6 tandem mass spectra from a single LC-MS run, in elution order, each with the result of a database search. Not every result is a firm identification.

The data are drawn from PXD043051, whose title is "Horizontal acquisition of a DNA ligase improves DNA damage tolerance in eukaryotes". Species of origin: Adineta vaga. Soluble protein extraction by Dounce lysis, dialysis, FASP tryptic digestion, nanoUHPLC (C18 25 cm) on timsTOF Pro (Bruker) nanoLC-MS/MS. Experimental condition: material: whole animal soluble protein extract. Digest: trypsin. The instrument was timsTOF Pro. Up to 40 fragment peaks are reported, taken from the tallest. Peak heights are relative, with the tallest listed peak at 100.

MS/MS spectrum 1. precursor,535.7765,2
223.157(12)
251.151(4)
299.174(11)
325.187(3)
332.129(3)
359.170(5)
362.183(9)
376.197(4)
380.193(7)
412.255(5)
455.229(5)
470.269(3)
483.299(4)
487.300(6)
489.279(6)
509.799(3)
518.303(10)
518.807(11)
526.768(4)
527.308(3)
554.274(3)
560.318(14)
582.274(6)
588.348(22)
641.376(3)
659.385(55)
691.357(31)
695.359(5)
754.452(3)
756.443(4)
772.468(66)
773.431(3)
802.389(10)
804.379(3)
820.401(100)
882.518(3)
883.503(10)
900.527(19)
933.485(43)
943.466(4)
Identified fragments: no ion series assigned
Candidate sequences: unassigned
Precursor neutral mass: 1069.538 Da

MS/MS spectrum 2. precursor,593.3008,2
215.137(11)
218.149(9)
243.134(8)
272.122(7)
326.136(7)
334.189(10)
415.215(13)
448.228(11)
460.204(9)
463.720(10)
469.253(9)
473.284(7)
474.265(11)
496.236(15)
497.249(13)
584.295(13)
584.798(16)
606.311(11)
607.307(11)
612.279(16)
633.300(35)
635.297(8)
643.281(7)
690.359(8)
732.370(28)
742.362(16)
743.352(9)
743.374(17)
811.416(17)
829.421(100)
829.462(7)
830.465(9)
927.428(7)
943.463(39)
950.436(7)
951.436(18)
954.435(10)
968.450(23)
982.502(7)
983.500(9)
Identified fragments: no ion series assigned
Candidate sequences: not identified
Precursor neutral mass: 1184.587 Da

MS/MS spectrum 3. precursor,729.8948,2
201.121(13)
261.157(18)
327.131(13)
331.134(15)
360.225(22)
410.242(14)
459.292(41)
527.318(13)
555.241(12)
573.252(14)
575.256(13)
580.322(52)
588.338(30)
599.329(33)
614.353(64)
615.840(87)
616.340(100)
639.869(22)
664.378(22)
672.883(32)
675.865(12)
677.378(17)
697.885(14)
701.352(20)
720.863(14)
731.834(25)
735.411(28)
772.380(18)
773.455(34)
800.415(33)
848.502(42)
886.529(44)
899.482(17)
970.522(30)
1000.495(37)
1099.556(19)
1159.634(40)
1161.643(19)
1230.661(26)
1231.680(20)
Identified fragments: 616.34 y11(2+) iso1 | 615.84 y11(2+) | 580.32 y10(2+) | 886.53 y7 | 459.29 y4 | 1159.63 y10 | 1000.50 b9 | 773.46 y6 | 588.34 y5 | 1230.66 y11 | 360.23 y3 | 1099.56 b10 | 261.16 y2 | 573.25 b6 | 527.32 internal-LK(cam)EV | 201.12 a2 | 555.24 b6-H2O
Candidate sequences:
1. DIAGSELK(cam)EVVNK: likely
Precursor neutral mass: 1457.775 Da

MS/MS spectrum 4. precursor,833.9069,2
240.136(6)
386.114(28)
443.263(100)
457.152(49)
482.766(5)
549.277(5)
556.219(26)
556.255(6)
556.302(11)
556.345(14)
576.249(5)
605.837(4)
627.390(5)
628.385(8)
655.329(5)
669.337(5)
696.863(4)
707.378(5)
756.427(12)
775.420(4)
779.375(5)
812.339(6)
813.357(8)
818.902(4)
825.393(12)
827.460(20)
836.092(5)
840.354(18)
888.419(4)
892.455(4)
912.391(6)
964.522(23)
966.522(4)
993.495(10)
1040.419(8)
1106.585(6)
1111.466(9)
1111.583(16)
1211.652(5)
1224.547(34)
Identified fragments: 443.26 y5 | 457.15 b4 | 1224.55 b11 | 386.11 b3 | 556.22 b5 | 964.52 y10 | 827.46 y9 | 840.35 b7 | 1111.58 y11 | 556.35 y6 | 825.39 p-NH3(2+) | 756.43 y8 | 556.30 y11(2+) | 1111.47 b10 | 1040.42 b9 | 240.14 internal-PAA | 627.39 y7 | 482.77 y10(2+) | 696.86 y14(2+) | 605.84 y12(2+)
Candidate sequences:
1. C(cam)NQ(-nh3)AVFHAEAIPAAGK: toss-up
2. C(cam)N(-nh3)QAVFHAEAIPAAGK: long shot
Precursor neutral mass: 1665.799 Da

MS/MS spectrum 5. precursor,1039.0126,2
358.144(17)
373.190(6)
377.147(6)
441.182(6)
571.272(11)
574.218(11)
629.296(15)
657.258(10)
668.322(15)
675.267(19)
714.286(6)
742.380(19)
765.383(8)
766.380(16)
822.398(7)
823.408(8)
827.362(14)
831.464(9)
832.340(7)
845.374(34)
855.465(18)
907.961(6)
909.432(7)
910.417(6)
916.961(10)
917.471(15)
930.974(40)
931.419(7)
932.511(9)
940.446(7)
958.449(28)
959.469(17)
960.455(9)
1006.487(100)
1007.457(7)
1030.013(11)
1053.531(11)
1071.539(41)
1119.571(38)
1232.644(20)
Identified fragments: 1006.49 y10 | 1071.54 b10 | 930.97 y18(2+) | 1119.57 y11 | 845.37 b8 | 958.45 b9 | 1232.64 y12 | 675.27 b6 | 358.14 internal-EPM | 629.30 internal-PMETGI | 827.36 b8-H2O | 574.22 b5 | 1030.01 p-H2O(2+) | 1053.53 b10-H2O | 571.27 y5 | 657.26 b6-H2O | 909.43 y9 | 940.45 b9-H2O
Candidate sequences:
1. SEPMETGIILPP(ox)GPAPPDDK: long shot
Precursor neutral mass: 2076.011 Da

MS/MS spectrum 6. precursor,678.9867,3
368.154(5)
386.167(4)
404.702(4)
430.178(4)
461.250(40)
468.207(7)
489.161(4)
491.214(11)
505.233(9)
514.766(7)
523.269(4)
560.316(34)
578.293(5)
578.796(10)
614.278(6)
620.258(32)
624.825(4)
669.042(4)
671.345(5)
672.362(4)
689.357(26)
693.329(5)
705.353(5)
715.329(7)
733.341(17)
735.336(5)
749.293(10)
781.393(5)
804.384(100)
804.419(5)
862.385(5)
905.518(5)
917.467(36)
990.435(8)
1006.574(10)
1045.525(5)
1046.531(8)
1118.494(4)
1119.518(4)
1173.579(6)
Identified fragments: no ion series assigned
Candidate sequences: not identified
Precursor neutral mass: 2033.938 Da